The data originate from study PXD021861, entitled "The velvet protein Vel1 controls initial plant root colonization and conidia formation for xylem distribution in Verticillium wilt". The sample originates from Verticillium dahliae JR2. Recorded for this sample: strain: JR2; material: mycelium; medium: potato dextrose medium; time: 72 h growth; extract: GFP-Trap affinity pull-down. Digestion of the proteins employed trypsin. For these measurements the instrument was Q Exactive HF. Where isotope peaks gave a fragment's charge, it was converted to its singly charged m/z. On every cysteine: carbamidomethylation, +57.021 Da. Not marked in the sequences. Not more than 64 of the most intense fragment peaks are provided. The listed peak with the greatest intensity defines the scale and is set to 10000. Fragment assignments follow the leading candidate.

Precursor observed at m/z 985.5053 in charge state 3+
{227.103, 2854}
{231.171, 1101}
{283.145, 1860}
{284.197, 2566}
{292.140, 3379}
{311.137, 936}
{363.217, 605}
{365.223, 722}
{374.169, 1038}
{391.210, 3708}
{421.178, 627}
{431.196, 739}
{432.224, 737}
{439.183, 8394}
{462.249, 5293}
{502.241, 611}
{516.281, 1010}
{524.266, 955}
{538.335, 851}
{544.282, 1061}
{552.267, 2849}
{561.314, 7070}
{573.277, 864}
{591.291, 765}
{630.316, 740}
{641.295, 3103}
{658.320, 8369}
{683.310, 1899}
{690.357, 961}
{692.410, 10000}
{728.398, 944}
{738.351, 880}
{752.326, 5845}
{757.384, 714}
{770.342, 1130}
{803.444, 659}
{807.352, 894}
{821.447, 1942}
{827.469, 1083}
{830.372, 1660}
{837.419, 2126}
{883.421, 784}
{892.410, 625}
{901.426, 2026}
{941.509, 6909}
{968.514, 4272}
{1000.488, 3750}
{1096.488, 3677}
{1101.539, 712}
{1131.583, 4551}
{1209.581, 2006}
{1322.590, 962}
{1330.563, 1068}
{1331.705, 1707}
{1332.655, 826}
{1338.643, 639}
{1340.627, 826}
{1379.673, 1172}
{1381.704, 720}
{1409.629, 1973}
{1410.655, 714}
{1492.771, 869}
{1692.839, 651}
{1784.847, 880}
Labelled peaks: 231.171 y2 +VL; 538.335 y5 +HVA; 692.410 y7 +PG; 821.447 y8 +E; 968.514 y9 +F; 1131.583 y10 +Y; 1331.705 y12 +SI; 284.197 b3 +ALV; 827.469 b8; 941.509 b9 +N; 1379.673 b13; 1492.771 b14 +I; 803.444 y8-H2O; 1692.839 b16-H2O; 292.140 internal-PGH; 374.169 internal-PEF; 391.210 internal-PGHV; 431.196 internal-PEFG; 432.224 internal-FGLN; 439.183 internal-PPED; 462.249 internal-PGHVA; 552.267 internal-PPEDI; 561.314 internal-PGHVAV; 658.320 internal-PEFGLN; 683.310 internal-PPEDIM
Peptide: ALVPEFGLNPPEDIMSIYFEPGHVAVL [strong]
Mods: none
Calculated mass: 2953.4936 Da
Precursor error: +0.2 ppm
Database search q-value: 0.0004
Source protein: Stress-response A/B barrel domain-containing protein (BJF96_g3860, A0A2J8EEQ1)
Organism: Verticillium dahliae
Order not shown by the fragments: A1-V3, P4-L8, P10-D13, S16-I17, P21-G22, H23-A25, V26-L27